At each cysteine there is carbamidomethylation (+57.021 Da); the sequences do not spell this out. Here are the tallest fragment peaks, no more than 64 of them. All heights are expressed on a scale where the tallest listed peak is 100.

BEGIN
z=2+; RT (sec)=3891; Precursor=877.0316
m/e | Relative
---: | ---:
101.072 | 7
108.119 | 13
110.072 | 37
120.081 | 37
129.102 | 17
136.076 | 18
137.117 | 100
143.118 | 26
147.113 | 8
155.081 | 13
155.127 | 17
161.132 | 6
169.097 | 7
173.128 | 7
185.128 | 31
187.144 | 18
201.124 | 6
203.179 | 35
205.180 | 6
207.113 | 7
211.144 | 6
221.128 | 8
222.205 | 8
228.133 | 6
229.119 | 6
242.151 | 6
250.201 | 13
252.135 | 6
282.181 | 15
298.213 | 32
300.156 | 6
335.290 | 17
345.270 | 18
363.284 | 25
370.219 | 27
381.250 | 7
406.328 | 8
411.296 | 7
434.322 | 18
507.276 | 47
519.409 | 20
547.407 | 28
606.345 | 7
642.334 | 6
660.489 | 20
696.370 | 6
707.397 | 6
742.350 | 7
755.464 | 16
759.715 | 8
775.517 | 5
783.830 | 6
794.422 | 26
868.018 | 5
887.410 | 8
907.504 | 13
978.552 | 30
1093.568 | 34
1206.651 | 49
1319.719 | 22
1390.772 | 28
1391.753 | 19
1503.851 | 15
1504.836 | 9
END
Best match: K(+8)ILALLDALSTVHSQK(+8)
Estimated probability: 0.99
Modifications: a heavy SILAC label on K1 and a heavy SILAC label on K16
Molecular formula: C66[13C]12H137N17[15N]4O23
Calculated monoisotopic mass: 1752.0480 Da
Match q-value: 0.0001
Protein match: Ribosome biogenesis protein BMS1 homolog (BMS1, Q14692)
Location: 1206-1221
Order taken from the database: K1-I2, S14-Q15
Interpreted peaks: 137.117: y1-H2O, 1206.651: y11, 507.276: y4, 110.072: H immonium, 1093.568: y10, 298.213: int ILA, 185.128: int LA, 978.552: y9, 547.407: b5, 1390.772: y13, 370.219: y3, 794.422: y7, 363.284: b3, 1319.719: y12, 519.409: a5, 660.489: b6, 345.270: b3-H2O, 434.322: b4, 155.127: y1, 335.290: a3, 1503.851: y14, 250.201: b2, 907.504: y8, 406.328: a4, 222.205: a2, 101.072: Q immonium, 173.128: int LS-CO, 606.345: y5, 411.296: int ILAL, 707.397: y6, 201.124: int LS, 229.119: int LD, 300.156: int LDA, 868.018: parent-H2O²⁺, 775.517: b7

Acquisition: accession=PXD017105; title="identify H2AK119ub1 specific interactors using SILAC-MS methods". Organism: Homo sapiens. The sample: strain: HEK293T; material: nuclear extract pull-down; extract: mononucleosome pull-down, in-gel digest; bait: H2AK119ub1 mononucleosome and unmodified H2A mononucleosome mixed. Protein digestion was performed with trypsin. MS2 spectra: HCD, acquired on Q Exactive.